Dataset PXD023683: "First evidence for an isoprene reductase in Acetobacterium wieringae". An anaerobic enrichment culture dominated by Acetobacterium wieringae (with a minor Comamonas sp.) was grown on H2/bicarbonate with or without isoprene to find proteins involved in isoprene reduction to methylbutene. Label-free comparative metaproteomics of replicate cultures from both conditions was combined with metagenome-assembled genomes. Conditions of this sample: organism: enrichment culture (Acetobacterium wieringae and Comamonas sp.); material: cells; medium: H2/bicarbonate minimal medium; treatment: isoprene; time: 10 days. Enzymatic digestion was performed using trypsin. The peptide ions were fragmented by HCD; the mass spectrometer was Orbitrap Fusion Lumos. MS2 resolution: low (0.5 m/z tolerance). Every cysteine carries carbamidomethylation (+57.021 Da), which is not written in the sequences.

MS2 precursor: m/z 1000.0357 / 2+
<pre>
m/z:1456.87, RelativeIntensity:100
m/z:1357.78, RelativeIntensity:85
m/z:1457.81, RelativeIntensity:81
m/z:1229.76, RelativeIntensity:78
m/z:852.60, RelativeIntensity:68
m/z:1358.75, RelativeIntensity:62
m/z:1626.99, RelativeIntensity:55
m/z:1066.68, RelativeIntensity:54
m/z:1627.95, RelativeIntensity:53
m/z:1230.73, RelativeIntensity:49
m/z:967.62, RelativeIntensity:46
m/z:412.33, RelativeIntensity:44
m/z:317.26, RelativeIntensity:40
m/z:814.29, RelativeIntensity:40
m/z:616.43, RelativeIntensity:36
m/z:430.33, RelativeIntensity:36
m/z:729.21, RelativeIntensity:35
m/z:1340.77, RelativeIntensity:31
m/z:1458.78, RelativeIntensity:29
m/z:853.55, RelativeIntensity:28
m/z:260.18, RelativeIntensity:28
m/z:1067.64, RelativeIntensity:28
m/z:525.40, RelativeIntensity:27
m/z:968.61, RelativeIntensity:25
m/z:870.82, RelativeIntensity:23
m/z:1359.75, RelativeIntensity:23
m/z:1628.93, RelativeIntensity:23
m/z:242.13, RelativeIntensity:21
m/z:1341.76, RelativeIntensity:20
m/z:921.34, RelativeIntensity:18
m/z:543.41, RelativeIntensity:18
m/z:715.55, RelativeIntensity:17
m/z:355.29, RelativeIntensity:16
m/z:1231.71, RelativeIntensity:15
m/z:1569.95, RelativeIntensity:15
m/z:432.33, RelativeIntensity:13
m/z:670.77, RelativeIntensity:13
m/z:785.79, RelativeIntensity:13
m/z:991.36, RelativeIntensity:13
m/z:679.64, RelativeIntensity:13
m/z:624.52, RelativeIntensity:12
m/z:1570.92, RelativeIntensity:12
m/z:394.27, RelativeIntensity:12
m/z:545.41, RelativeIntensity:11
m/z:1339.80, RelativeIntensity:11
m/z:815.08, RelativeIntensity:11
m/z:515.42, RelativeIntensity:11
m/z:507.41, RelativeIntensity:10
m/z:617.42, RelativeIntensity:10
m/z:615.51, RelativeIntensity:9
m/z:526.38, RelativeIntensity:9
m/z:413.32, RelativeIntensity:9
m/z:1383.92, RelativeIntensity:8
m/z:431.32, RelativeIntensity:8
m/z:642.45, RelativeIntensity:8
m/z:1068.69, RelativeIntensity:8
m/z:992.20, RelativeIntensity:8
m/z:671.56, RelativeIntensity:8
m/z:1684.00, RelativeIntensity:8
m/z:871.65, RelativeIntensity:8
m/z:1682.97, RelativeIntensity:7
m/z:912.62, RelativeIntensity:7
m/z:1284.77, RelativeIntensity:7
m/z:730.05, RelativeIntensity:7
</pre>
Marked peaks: 242.13 [b3-H2O]; 260.18 [b3]; 317.26 [y3]; 355.29 [b4-H2O]; 412.33 [b5-H2O]; 413.32 [b5-H2O isotope]; 430.33 [b5]; 431.32 [b5 isotope]; 432.33 [y4]; 515.42 [a6]; 525.40 [b6-H2O]; 526.38 [b6-H2O isotope]; 543.41 [b6]; 545.41 [y5]; 615.51 [y11++]; 616.43 [y6]; 617.42 [y6 isotope]; 624.52 [b7-H2O]; 642.45 [b7]; 679.64 [y12++]; 715.55 [y7]; 729.21 [y13++]; 785.79 [y14++]; 814.29 [y15++]; 852.60 [y8]; 853.55 [y8 isotope]; 870.82 [y16++]; 921.34 [y17++]; 967.62 [y9]; 968.61 [y9 isotope]; 991.36 [precursor-H2O++]; 1066.68 [y10]; 1067.64 [y10 isotope]; 1229.76 [y11]; 1230.73 [y11 isotope]; 1284.77 [b12]; 1339.80 [y12-H2O]; 1340.77 [y12-NH3]; 1341.76 [y12-NH3 isotope]; 1357.78 [y12]; 1358.75 [y12 isotope]; 1383.92 [b13]; 1456.87 [y13]; 1457.81 [y13 isotope]; 1569.95 [y14]; 1570.92 [y14 isotope]; 1626.99 [y15]; 1627.95 [y15 isotope]; 1682.97 [b16]; 1684.00 [b16 isotope]
ID: SATIGIVQYVDHVALDAAR [99%]
Precursor error: +1.7 ppm
Intensity explained: 89%
Backbone bonds with an ion: 15 of 18
Residues whose order the peaks leave open: S1-A2, A17-R19